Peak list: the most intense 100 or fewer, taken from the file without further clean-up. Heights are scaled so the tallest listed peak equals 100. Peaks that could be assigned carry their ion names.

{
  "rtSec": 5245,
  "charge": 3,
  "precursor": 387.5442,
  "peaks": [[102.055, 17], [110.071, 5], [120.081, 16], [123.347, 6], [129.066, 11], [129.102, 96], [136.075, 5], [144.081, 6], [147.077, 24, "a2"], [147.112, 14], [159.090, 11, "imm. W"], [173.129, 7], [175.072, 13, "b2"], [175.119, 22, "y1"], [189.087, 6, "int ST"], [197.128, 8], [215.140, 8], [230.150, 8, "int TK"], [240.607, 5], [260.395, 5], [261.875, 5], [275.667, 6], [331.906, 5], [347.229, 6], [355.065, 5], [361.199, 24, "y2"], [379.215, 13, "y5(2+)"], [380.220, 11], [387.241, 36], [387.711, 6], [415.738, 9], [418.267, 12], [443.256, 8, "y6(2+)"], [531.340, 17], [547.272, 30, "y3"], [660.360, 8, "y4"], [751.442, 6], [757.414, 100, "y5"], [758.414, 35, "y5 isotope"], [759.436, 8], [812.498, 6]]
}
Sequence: SSTKPLWWR (almost certain)
PTMs: none
Chemical formula: C55H81N15O13
Calculated mass: 1159.6138 Da
Explained intensity: 46%
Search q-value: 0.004
Protein match: Cytochrome c oxidase subunit 7, mitochondrial (COX7, P10174)
Protein positions: 14-22
Observed mass: 1159.611 Da
Cleavage: one end was not made by the enzyme
Order not shown by the fragments: none

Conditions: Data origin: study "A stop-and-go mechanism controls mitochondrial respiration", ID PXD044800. Sample source (organism): Saccharomyces cerevisiae. The sample: material: mitochondria. Digestion: trypsin. Spectra were acquired on Orbitrap Exploris 480.